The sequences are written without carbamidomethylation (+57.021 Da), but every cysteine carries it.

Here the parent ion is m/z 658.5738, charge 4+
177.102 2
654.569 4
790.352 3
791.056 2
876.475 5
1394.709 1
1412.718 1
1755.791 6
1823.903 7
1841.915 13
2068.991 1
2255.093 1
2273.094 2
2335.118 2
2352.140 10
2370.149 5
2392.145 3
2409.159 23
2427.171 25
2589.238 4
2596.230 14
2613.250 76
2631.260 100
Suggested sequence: GFGPGKMDSRGEHRQDRRERPY
ID confidence: 0.90
Alternatives: none close
Molecular formula: C109H171N41O34S; Calculated monoisotopic mass: 2630.2633 Da; Precursor mass error: +1.1 ppm; Cleavages seen: 6 of 21; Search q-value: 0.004; Source protein: RNA-binding protein FUS (FUS, P35637); Protein positions: 505-526; Order not fixed by the main ion series: G1-F2, G5-D8, S9-E12, H13-D16, R17-Y22
Fragment assignments: 876.475 [y6], 1412.718 [y10], 1841.915 [y14], 2273.094 [y18], 2370.149 [y19], 2427.171 [y20], 790.352 [b8], 1755.791 [b16], 1394.709 [y10-H2O], 1823.903 [y14-H2O], 2255.093 [y18-H2O], 2352.140 [y19-H2O], 2409.159 [y20-H2O], 2335.118 [b20-H2O], 177.102 [a2], 2631.260 [p]

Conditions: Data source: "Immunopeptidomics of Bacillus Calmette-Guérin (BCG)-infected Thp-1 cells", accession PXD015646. The sample: organism: Homo sapiens infected with Mycobacterium bovis BCG; strain: THP-1; material: macrophage-like cells (PMA-differentiated); treatment: infection with BCG-GFP; extract: HLA class I-bound peptides (W6/32 immunoprecipitation); fraction: pooled odd HPLC fractions. Keep in mind that nobody digested this sample with a protease before measuring it. Recorded on Orbitrap Fusion Lumos.